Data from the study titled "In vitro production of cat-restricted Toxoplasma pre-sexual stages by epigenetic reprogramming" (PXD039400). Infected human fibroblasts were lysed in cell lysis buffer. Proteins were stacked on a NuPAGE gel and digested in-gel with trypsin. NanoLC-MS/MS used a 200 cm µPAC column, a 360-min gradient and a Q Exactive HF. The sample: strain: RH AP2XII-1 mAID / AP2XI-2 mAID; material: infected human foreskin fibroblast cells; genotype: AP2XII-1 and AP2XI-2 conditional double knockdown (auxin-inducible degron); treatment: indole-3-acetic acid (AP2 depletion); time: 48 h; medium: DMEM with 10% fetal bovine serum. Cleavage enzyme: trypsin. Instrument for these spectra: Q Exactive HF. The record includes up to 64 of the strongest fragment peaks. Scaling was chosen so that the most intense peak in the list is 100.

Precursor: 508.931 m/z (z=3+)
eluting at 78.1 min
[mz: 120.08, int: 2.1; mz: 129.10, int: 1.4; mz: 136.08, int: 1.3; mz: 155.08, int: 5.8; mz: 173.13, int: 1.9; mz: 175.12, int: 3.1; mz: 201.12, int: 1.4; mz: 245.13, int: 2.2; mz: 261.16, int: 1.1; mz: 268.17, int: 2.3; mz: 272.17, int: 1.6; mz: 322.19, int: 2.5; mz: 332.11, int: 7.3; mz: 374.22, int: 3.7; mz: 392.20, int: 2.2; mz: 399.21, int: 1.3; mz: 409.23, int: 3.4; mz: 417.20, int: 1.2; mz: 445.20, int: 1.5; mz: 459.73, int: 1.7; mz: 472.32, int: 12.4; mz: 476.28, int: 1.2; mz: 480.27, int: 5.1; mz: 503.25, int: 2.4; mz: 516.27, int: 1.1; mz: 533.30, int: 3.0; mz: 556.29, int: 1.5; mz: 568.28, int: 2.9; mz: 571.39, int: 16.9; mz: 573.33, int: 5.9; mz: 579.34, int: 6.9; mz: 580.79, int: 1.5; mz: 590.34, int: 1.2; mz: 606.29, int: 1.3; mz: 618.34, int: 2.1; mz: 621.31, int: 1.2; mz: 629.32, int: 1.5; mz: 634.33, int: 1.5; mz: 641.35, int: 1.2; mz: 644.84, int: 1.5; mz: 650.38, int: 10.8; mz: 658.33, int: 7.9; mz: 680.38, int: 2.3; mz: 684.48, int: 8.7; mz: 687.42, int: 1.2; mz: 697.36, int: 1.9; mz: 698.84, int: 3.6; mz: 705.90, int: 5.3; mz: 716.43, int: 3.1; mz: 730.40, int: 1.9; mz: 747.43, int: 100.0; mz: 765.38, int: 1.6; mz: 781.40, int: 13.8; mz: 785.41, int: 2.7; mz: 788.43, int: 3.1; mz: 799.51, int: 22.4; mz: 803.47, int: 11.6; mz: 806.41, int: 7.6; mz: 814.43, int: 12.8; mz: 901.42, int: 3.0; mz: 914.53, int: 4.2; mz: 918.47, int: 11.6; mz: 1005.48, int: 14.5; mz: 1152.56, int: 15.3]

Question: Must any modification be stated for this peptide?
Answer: None to report.

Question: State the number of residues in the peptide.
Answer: Peptide length = 12 residues.

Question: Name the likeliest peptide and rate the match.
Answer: KPFFSHYRPQAF
Estimated confidence: 99%

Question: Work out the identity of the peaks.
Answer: 120.08 is Imm-F, 136.08 is Imm-Y, 459.73 is y7 2+, 503.25 is y8 2+, 618.34 is y5, 644.84 is b10 2+, 698.84 is y11 2+, 781.40 is y6, 901.42 is y7-NH3, 918.47 is y7, 1005.48 is y8, 1152.56 is y9

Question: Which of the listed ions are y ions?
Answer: y5, y6, y7, y8, y9 and y11.